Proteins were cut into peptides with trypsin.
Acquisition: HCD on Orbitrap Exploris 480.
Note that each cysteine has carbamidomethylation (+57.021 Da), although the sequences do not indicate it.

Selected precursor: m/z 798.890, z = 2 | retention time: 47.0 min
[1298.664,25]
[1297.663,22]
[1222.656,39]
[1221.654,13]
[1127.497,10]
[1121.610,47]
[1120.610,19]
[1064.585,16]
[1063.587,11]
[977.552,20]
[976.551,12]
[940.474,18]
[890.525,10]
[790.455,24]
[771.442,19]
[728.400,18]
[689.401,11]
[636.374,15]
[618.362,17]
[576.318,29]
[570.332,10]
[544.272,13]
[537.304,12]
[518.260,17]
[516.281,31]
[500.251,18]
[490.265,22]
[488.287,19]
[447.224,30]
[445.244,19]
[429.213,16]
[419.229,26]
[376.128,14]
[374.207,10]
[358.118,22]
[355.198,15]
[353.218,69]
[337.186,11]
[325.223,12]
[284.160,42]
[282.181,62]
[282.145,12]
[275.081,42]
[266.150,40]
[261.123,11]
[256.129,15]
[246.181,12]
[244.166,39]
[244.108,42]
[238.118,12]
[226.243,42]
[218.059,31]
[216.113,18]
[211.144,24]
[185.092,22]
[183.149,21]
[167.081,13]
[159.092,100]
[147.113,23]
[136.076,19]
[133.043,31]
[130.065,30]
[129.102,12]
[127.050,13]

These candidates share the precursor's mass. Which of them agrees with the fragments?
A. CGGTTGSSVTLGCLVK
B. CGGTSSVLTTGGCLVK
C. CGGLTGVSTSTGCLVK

A, peptide CGGTTGSSVTLGCLVK. Looking at matched b and y ions, we get 12 for A, 7 for B and 5 for C.

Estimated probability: 0.99
Peaks accounted for: 129.102 -> y1-H2O; 133.043 -> a1; 147.113 -> y1; 218.059 -> b2; 246.181 -> y2; 275.081 -> b3; 358.118 -> b4-H2O; 376.128 -> b4; 576.318 -> y5; 689.401 -> y6; 790.455 -> y7; 976.551 -> y9; 1063.587 -> y10; 1120.610 -> y11; 1221.654 -> y12